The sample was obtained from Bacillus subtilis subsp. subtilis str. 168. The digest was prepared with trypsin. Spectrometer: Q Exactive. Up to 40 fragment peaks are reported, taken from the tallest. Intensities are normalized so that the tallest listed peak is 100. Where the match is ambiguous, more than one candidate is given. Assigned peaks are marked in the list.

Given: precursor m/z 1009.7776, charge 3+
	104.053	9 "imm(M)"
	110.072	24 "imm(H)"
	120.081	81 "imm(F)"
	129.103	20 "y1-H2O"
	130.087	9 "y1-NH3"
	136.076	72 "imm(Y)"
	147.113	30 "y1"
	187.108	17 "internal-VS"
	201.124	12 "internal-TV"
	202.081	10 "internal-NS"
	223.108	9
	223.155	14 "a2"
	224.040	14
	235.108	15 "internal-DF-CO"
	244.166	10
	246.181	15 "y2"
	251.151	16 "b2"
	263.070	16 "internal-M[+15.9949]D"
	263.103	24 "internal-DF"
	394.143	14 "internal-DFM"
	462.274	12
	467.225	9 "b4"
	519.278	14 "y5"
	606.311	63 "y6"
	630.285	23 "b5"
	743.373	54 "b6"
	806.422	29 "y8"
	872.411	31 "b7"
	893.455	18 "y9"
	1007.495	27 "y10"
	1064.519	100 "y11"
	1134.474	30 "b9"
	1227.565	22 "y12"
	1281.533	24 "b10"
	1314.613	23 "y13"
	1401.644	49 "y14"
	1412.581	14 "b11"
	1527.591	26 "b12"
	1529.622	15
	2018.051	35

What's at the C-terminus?
Lysine (K)

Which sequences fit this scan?
HIDTYLEM[+15.9949]DFMDVSSYGNSTVSSGEVK
Reliability: very strong
Also possible: n/a

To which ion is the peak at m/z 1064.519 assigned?
The signal at m/z 1064.519 corresponds to y11, namely the last 11 residues (GNSTVSSGEVK), charge 1+.